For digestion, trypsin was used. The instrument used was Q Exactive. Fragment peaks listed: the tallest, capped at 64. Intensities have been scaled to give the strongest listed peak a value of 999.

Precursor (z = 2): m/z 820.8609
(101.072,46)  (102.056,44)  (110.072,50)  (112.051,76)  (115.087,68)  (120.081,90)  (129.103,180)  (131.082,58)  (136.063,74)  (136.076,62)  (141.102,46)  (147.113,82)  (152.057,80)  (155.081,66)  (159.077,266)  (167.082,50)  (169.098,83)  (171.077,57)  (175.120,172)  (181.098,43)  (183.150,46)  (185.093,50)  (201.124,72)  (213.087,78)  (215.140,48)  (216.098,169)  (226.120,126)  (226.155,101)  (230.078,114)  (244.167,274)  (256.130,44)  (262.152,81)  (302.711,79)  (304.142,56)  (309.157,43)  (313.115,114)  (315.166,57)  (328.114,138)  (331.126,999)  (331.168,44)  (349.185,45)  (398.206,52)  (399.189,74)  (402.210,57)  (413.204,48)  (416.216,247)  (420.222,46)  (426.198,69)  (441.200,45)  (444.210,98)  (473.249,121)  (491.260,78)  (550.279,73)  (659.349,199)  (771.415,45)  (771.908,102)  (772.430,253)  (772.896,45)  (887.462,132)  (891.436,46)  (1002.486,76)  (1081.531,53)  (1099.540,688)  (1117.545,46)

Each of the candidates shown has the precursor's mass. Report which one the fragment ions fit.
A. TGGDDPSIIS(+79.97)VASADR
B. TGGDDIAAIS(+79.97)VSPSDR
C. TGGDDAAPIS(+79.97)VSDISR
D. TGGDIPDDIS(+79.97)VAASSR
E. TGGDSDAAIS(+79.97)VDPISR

D
Looking at matched b and y ions, we get 4 for A, 4 for B, 5 for C, 9 for D and 5 for E.

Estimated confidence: 90%
Not ruled out: TGGDIPDDISVAAS(+79.97)SR (10%)
Peak assignments (first sequence): 331.13 (b_4), 1099.54 (y_11-H3PO4), 159.08 (b_2), 772.43 (y_8-H3PO4), 416.22 (a_5), 659.35 (y_7-H3PO4), 175.12 (y_1), 216.10 (b_3), 328.11 (int(PDD)), 887.46 (y_9-H3PO4), 473.25 (y_5-H2O), 230.08 (int(GGD)), 313.12 (b_4-H2O), 444.21 (b_5), 262.15 (y_2), 213.09 (int(PD)), 491.26 (y_5), 1002.49 (y_10-H3PO4), 550.28 (y_11-H3PO4²⁺), 426.20 (b_5-H2O), 131.08 (a_2), 402.21 (y_4-H2O), 185.09 (int(PD-CO)), 420.22 (y_4), 349.19 (y_3), 441.20 (int(DIPD))